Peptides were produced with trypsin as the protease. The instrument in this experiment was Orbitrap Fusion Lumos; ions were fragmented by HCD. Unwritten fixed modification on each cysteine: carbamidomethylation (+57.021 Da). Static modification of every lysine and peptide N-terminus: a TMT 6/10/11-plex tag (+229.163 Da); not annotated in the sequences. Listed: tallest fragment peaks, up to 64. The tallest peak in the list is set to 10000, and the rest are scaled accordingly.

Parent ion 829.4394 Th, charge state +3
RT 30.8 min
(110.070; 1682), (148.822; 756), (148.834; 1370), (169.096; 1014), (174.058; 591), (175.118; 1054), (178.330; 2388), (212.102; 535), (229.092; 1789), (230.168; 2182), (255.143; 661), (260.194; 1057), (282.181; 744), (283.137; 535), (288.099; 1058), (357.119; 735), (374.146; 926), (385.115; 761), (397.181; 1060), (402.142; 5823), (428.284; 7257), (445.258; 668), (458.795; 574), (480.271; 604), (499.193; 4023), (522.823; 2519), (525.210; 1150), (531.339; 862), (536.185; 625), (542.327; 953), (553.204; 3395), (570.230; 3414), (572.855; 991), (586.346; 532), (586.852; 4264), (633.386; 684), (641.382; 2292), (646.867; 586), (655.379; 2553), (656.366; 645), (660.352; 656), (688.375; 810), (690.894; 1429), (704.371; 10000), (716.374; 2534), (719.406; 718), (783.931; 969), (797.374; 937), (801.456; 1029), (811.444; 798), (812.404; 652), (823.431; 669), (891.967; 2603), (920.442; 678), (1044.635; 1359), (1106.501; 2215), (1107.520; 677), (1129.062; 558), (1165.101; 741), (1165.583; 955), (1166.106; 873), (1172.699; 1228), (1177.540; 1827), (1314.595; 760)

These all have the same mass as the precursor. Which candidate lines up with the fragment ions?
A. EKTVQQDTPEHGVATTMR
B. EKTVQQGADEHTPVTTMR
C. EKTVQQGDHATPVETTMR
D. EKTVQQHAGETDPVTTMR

D fits best. Matched b and y ion counts: 7 for A, 9 for B, 7 for C and 16 for D.

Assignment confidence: confident
Interpreted peaks: 175.118 y1, 704.371 y6, 920.442 y8, 1106.501 y10, 1177.540 y11, 1314.595 y12, 458.795 b4++, 1044.635 b5, 522.823 b5++, 1172.699 b6, 586.852 b6++, 655.379 b7++, 690.894 b8++, 719.406 b9++, 783.931 b10++, 891.967 b12++, 646.867 b7-NH3++, 823.431 parent-H2O+++, 110.070 immonium H, 230.168 tag ion